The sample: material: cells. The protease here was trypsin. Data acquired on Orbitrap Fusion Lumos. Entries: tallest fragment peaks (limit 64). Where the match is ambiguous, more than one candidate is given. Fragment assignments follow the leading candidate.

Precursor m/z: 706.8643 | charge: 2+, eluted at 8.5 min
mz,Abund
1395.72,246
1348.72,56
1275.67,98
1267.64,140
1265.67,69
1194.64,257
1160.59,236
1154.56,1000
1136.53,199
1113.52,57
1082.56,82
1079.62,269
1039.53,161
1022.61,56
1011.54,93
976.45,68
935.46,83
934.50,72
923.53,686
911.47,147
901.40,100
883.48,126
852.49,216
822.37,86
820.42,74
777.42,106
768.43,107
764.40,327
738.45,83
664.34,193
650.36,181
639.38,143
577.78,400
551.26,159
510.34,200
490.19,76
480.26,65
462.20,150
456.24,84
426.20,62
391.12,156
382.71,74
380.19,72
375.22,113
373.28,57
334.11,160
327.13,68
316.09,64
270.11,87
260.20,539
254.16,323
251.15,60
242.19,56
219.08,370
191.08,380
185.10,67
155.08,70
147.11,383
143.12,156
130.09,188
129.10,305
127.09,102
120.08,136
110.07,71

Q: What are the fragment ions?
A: 147.11: y1, 260.20: y2, 373.28: y3, 510.34: y4, 639.38: y5, 738.45: y6, 852.49: y7, 923.53: y8, 1079.62: y10, 1194.64: y11, 219.08: b2, 334.11: b3, 490.19: b5, 129.10: y1-H2O, 130.09: y1-NH3, 242.19: y2-H2O, 155.08: b2-CH4SO, 270.11: b3-CH4SO, 316.09: b3-H2O, 327.13: b4-CH4SO, 426.20: b5-CH4SO, 976.45: b10-CH4SO, 191.08: a2, 462.20: a5, 380.19: internal EHI, 110.07: imm. H

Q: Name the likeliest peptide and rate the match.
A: M[Oxidation]ADGVANVEHILK
Chance of being right: 0.99

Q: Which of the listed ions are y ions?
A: y1, y2, y3, y4, y5, y6, y7, y8, y10 and y11.

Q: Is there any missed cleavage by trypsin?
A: Zero.